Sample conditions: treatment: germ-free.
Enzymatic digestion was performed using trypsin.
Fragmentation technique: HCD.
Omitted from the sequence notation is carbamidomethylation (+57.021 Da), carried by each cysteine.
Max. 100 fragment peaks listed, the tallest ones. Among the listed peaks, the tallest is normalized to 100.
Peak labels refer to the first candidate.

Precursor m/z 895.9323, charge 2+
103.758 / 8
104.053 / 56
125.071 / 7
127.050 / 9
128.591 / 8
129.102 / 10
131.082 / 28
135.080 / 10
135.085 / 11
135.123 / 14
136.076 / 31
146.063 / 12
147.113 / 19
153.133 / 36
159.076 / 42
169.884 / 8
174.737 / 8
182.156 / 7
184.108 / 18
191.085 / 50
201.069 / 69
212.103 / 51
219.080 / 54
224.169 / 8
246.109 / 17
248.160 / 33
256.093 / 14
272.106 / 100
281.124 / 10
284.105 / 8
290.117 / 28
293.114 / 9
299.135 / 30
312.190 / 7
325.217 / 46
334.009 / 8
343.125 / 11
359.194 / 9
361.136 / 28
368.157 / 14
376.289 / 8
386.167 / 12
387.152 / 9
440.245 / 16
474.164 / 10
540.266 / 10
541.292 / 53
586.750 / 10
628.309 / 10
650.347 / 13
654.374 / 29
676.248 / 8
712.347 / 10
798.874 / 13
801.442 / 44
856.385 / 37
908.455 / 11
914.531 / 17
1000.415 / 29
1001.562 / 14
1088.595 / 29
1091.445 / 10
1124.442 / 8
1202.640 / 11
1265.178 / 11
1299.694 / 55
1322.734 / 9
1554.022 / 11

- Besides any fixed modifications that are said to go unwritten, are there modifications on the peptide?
  Yes. Present: a heavy SILAC label on K17.

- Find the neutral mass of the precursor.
  Result 1789.850 Da; calc: (m/z − 1.00728) × 2.

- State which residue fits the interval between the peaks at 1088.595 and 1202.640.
  The gap amounts to 114.045; the matching residue is asparagine (N) at residue mass 114.043.

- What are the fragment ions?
  153.13 y1, 224.17 y2, 325.22 y3, 440.25 y4, 541.29 y5, 654.37 y6, 801.44 y7, 914.53 y8, 1001.56 y9, 1088.60 y10, 1202.64 y11, 1299.69 y12, 650.35 y12^2, 219.08 b2, 290.12 b3, 135.12 y1-H2O, 201.07 b2-H2O, 272.11 b3-H2O, 474.16 b5-H2O, 191.09 a2, 131.08 internal-SA-CO, 159.08 internal-SA, 184.11 internal-PN-CO, 212.10 internal-PN, 246.11 internal-SAS, 281.12 internal-PNS-H2O, 299.14 internal-PNS, 361.14 internal-SASD, 386.17 internal-PNSS, 104.05 Imm-M

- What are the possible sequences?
  MSASDPNSSIFLTDTAK[Label:13C(6)] [confident, 99%]

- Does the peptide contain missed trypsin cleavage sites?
  No.